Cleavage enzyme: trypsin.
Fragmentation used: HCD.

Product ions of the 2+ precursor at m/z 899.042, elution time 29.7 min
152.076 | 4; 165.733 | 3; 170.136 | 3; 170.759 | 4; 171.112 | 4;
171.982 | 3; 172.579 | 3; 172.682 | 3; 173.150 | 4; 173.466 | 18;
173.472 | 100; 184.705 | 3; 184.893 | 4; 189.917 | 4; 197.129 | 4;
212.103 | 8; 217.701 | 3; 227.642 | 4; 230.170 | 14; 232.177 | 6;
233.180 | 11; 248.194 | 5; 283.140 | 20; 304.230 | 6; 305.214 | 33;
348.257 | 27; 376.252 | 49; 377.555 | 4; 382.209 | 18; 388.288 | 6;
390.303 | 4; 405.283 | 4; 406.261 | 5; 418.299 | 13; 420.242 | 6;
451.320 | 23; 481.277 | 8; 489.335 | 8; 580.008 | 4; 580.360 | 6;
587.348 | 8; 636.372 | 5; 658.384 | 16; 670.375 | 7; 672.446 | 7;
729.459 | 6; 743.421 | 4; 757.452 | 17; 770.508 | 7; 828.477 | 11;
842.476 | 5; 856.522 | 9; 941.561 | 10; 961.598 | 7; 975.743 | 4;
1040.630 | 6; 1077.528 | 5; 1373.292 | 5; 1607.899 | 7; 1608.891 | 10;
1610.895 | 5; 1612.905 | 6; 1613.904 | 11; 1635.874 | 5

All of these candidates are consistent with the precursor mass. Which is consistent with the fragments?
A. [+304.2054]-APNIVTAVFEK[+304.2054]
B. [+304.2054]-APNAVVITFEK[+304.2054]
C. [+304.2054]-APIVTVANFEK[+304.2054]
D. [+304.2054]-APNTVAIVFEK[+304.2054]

The answer is B, [+304.2054]-APNAVVITFEK[+304.2054]. Tally of matched b and y ions: 4 for A, 10 for B, 3 for C and 4 for D.

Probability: 99%
Annotated peaks:
- int. PNA, 283.14
- intact tag, 305.21
- a1+, 348.26
- b1+, 376.25
- int. PNAV, 382.21
- y1+, 451.32
- int. PNAVV, 481.28
- y2+, 580.36
- b3+, 587.35
- b4+, 658.38
- a5+, 729.46
- b5+, 757.45
- y4+, 828.48
- b6+, 856.52
- y5+, 941.56
- y6+, 1040.63